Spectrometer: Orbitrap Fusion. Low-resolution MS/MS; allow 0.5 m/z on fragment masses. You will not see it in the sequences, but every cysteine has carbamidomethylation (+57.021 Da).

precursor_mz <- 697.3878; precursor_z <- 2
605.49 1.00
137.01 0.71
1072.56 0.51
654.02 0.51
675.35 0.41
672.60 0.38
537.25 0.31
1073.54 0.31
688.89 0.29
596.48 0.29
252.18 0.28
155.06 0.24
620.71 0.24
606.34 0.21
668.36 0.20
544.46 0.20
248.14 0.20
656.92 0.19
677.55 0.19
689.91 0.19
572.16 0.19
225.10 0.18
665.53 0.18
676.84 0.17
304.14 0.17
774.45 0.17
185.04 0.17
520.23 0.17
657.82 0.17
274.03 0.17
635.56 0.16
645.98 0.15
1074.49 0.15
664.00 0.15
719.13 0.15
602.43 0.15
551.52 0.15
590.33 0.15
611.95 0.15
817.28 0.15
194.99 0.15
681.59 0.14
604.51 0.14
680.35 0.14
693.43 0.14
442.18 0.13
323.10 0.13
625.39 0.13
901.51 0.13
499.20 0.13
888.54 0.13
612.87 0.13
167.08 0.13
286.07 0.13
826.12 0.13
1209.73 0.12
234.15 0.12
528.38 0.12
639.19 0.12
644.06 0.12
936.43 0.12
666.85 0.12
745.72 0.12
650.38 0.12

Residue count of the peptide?
Number of residues: 13.

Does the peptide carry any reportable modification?
Yes, a heavy SILAC label on R7 and a heavy SILAC label on K13.

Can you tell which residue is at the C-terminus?
The residue is lysine (K).

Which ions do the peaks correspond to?
155.06: y1 +K[Label:13C(6)15N(2)]
1072.56: y10
537.25: y10(2+)
1209.73: y11 +H
605.49: y11(2+)
654.02: y12(2+) +P
185.04: b2 +SP
774.45: b7
137.01: y1-H2O
167.08: b2-H2O
304.14: b3-H2O
590.33: b6-H2O
1073.54: y10 13C

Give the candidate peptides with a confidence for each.
SPHGQTR[Label:13C(6)15N(4)]PPASLK[Label:13C(6)15N(2)], high, 98%

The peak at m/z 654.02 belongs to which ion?
m/z 654.02 represents y12(2+), namely the last 12 residues (PHGQTRPPASLK), charge 2+.

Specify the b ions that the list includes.
b2 and b7.

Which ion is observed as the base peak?
The peak at m/z 605.49 is y11(2+): the last 11 residues (HGQTRPPASLK), charge 2+.